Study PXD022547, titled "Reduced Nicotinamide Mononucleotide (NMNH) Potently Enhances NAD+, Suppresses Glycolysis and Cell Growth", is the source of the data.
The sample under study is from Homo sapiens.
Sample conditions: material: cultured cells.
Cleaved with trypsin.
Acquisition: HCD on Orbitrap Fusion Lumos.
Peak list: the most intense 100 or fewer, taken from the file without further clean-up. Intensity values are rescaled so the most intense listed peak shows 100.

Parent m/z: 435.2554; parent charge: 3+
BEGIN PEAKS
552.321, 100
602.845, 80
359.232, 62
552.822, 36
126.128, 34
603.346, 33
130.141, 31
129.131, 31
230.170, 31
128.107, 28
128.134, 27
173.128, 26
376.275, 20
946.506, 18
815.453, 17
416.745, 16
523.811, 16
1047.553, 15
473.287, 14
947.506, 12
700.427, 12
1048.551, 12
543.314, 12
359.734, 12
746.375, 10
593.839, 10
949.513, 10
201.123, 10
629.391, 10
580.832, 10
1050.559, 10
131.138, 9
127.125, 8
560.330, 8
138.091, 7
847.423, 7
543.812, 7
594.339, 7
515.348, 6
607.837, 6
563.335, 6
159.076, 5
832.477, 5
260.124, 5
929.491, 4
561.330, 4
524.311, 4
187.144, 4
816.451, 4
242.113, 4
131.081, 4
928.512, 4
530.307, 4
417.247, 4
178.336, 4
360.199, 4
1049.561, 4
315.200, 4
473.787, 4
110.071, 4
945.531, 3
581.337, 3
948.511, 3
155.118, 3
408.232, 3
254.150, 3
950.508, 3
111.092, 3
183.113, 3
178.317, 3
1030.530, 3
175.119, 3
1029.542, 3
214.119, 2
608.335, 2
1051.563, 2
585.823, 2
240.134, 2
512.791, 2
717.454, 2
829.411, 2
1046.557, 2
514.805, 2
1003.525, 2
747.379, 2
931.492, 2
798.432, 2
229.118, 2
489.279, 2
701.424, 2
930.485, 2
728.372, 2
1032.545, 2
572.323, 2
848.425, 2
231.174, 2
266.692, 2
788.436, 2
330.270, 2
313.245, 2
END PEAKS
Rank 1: K(tmt)VTGTLDANR
Estimated probability: 0.80
Alternative assignments: another sequence or form, probability 0.20
Precursor neutral mass: 1302.744 Da
Peaks accounted for: 126.128 is tag reporter, 127.125 is tag reporter, 128.134 is tag reporter, 129.131 is tag reporter, 130.141 is tag reporter, 131.138 is tag reporter, 175.119 is y1, 230.170 is tag ion, 231.174 is tag ion iso1, 330.270 is a1, 360.199 is y3, 728.372 is y7-H2O, 746.375 is y7, 747.379 is y7 iso1, 829.411 is y8-H2O, 847.423 is y8, 848.425 is y8 iso1, 946.506 is y9, 947.506 is y9 iso1, 948.511 is y9 iso2